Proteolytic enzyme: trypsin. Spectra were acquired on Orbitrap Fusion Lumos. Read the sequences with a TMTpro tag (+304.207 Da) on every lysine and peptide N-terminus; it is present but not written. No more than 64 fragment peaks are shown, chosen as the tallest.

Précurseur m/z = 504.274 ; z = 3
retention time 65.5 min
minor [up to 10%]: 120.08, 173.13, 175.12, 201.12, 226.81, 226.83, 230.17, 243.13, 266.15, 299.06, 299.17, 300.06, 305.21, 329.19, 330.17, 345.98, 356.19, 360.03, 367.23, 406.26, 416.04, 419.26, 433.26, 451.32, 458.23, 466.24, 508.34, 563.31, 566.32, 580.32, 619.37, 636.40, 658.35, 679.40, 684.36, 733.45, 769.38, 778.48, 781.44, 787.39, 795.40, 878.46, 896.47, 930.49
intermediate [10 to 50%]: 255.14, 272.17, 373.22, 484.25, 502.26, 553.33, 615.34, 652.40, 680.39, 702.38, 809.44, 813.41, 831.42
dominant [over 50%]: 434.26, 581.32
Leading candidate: EFVESLETPR
Estimated probability: 0.99
Chemical formula: C61[13C]7H108N14[15N]2O22
Bonds covered: 9 of 9
Neutral mass: 1509.800 Da
Labelled peaks:
- 120.08: imm(F)
- 173.13: int SL-CO
- 175.12: y1
- 201.12: int SL
- 243.13: int LE
- 255.14: y2-NH3
- 272.17: y2
- 299.17: y5-H2O++
- 305.21: intact tag
- 330.17: int ESL
- 356.19: y3-NH3
- 373.22: y3
- 406.26: a1
- 434.26: b1
- 484.25: y4-H2O
- 502.26: y4
- 553.33: a2
- 563.31: b2-H2O
- 581.32: b2
- 615.34: y5
- 652.40: a3
- 680.39: b3
- 684.36: y6-H2O
- 702.38: y6
- 781.44: a4
- 809.44: b4
- 813.41: y7-H2O
- 831.42: y7
- 878.46: b5-H2O
- 896.47: b5
- 930.49: y8